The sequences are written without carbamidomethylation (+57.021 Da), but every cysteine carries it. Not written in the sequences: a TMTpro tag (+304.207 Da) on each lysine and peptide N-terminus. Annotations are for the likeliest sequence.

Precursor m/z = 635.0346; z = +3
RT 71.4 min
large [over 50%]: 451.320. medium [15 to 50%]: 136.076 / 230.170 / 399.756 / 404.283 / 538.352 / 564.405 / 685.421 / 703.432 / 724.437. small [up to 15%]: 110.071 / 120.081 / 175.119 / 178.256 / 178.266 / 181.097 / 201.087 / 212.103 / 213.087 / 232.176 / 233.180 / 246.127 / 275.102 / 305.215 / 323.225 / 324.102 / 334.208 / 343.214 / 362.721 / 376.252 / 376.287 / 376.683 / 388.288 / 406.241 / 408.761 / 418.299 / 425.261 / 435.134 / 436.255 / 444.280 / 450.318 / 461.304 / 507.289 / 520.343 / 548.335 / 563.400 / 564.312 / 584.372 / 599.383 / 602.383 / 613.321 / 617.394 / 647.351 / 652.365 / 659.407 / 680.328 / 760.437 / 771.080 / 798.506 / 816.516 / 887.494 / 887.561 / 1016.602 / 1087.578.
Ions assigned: y1 +K (451.320), y2 +I (564.405), y3 +C (724.437), y3 2+ (362.721), y4 +Y (887.494), y6 +AE (1087.578), b1 +V (404.283), b3 +PT (602.383), b4 +T (703.432), b5 +L (816.516), b7 +AE (1016.602), b3-H2O (584.372), b4-H2O (685.421), b5-H2O (798.506), a1 (376.287), int AE (201.087), int YC (324.102), int PTTLAE (613.321), immonium Y (136.076), intact tag (305.215)
Peptide matches: {"VPTTLAEYCIK": "secure"}
PTMs: only the fixed ones
Precursor mass error: +2.0 ppm
Explained intensity: 61%
Bonds covered: 8 of 10
Protein: Ubiquitin-conjugating enzyme E2 R2 (Ube2r2, Q6ZWZ2)
Neutral mass: 1902.082 Da
Residues whose order the peaks leave open: P2-T3, A6-E7

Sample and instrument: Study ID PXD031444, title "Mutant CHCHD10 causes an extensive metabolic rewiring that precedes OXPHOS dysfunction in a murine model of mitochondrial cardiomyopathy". The sample was obtained from Mus musculus. Recorded for this sample: material: heart. The enzyme used for digestion was trypsin. Fragmentation was carried out by HCD, with Orbitrap Fusion Lumos as the instrument.